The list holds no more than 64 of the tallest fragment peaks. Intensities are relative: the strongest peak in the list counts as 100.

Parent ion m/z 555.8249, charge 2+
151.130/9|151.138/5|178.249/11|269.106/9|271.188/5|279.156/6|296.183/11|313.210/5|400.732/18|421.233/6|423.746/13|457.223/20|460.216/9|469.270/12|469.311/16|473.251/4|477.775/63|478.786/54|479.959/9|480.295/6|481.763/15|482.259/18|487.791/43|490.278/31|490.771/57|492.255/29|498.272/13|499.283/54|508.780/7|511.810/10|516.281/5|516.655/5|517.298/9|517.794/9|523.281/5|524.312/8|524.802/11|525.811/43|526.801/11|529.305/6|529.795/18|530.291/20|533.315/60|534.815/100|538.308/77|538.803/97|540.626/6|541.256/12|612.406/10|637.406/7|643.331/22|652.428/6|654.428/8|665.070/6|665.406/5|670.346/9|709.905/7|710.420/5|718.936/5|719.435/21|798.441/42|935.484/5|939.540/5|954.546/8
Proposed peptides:
  RRKGRHMGI (0.99)
Mods: none
Chemical formula: C45H83N21O10S
Calculated monoisotopic mass: 1109.6352 Da
Explained intensity: 18%
Bonds covered: 5 of 8
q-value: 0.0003
Protein's organism: Homo sapiens
Peak annotations: 296.183 (b2-NH3) | 313.210 (b2) | 457.223 (y4) | 477.775 (y8^2) | 481.763 (b8-NH3^2) | 490.278 (b8^2) | 637.406 (b5-NH3) | 654.428 (b5) | 670.346 (y6) | 798.441 (y7) | 954.546 (y8)

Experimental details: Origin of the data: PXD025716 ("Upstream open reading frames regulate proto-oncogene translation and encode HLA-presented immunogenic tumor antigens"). Sample source (organism): Homo sapiens. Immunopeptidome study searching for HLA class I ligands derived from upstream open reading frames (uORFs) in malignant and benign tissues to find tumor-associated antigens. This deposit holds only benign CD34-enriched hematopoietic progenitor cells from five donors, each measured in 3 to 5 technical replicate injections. HLA class I immunoaffinity purification with pan-HLA antibody W6/32 from CD34-enriched progenitor cells; peptides separated on 25 cm PepMap nano-LC column, 90 min gradient, Orbitrap Fusion Lumos, data-dependent top-speed CID, m/z 400–650. No protease digestion was performed before the peptides were measured. The fragmentation method was CID.